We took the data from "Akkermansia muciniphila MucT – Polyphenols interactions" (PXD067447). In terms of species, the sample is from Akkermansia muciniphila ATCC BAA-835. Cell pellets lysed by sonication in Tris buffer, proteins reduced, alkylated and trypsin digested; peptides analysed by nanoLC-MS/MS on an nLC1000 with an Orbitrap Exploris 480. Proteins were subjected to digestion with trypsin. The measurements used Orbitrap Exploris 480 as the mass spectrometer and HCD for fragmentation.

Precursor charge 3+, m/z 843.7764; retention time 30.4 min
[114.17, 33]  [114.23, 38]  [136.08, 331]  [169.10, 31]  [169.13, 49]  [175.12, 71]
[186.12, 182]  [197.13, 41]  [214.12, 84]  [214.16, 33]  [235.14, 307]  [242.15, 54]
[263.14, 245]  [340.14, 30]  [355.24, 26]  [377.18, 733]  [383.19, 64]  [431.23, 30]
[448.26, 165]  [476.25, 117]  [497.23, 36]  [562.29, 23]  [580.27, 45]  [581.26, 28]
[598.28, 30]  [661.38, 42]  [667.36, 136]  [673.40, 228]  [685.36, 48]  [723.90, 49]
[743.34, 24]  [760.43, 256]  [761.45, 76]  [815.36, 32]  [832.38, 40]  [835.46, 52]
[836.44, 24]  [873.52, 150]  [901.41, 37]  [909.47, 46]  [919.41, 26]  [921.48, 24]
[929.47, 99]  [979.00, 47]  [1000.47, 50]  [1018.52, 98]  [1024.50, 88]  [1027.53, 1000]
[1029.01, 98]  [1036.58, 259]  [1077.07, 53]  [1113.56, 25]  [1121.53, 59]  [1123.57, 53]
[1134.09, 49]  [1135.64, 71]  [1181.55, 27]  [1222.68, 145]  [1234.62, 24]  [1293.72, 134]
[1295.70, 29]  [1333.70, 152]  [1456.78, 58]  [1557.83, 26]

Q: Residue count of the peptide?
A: It has 23 residues.

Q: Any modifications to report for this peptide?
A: No, none to report.

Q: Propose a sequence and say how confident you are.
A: YVNVPVGENTYASVYLSPSSVKR, probability 90%

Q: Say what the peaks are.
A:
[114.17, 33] [n/a]  [114.23, 38] [n/a]  [136.08, 331] [Y immonium]  [169.10, 31] [n/a]  [169.13, 49] [internal VP-CO]  [175.12, 71] [y1]
[186.12, 182] [internal VN-CO]  [197.13, 41] [internal VP]  [214.12, 84] [internal VN]  [214.16, 33] [n/a]  [235.14, 307] [a2]  [242.15, 54] [n/a]
[263.14, 245] [b2]  [340.14, 30] [n/a]  [355.24, 26] [n/a]  [377.18, 733] [b3]  [383.19, 64] [internal PVGE]  [431.23, 30] [n/a]
[448.26, 165] [a4]  [476.25, 117] [b4]  [497.23, 36] [internal PVGEN]  [562.29, 23] [n/a]  [580.27, 45] [n/a]  [581.26, 28] [n/a]
[598.28, 30] [internal PVGENT]  [661.38, 42] [n/a]  [667.36, 136] [n/a]  [673.40, 228] [y6]  [685.36, 48] [n/a]  [723.90, 49] [n/a]
[743.34, 24] [n/a]  [760.43, 256] [y7]  [761.45, 76] [n/a]  [815.36, 32] [n/a]  [832.38, 40] [n/a]  [835.46, 52] [n/a]
[836.44, 24] [y15 2+]  [873.52, 150] [y8]  [901.41, 37] [n/a]  [909.47, 46] [n/a]  [919.41, 26] [n/a]  [921.48, 24] [n/a]
[929.47, 99] [y17 2+]  [979.00, 47] [y18 2+]  [1000.47, 50] [n/a]  [1018.52, 98] [y19-H2O 2+]  [1024.50, 88] [n/a]  [1027.53, 1000] [y19 2+]
[1029.01, 98] [n/a]  [1036.58, 259] [y9]  [1077.07, 53] [y20 2+]  [1113.56, 25] [n/a]  [1121.53, 59] [n/a]  [1123.57, 53] [n/a]
[1134.09, 49] [y21 2+]  [1135.64, 71] [y10]  [1181.55, 27] [n/a]  [1222.68, 145] [y11]  [1234.62, 24] [n/a]  [1293.72, 134] [y12]
[1295.70, 29] [n/a]  [1333.70, 152] [n/a]  [1456.78, 58] [y13]  [1557.83, 26] [y14]

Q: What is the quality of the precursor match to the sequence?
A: The mass error is +6.4 ppm, as the calculated m/z is 843.7710.

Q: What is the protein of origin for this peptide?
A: Uncharacterized protein (Amuc_1102, B2UR43), residues 114 to 136.

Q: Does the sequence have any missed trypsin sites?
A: 1; cleavage was missed after K22.